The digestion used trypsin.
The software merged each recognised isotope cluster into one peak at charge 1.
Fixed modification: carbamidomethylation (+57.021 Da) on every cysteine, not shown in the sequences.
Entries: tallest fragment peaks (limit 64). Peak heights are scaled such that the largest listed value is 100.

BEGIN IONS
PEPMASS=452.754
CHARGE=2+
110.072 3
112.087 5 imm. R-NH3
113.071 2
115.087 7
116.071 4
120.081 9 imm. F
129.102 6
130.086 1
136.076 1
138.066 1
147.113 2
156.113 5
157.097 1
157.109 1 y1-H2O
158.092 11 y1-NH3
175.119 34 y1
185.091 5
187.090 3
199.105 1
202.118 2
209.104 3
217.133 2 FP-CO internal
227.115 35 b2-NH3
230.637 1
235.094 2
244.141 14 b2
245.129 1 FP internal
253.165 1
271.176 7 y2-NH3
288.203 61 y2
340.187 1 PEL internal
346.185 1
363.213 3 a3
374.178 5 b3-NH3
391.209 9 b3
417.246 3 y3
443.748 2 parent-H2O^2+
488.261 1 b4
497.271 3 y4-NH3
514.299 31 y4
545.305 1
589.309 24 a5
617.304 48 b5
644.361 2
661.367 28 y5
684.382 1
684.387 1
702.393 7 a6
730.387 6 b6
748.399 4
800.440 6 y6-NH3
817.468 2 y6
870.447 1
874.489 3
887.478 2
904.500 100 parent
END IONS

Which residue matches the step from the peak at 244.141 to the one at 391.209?
Difference 147.068, in line with phenylalanine (F) (residue mass 147.068).

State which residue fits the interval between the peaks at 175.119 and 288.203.
Gap of 113.084 observed, consistent with residue mass 113.084 for leucine or isoleucine (L/I).

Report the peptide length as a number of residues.
A total of 7 residues.

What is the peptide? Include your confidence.
SRFPELR - 0.99

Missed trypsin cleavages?
Yes; the enzyme missed 1, after R2.

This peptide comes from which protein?
26S proteasome non-ATPase regulatory subunit 6 (SFRICE_003221, A0A2H1VLE5, Spodoptera frugiperda), residues 240 to 246 (shared; other genes: 2).

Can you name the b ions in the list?
b2, b3, b4, b5 and b6.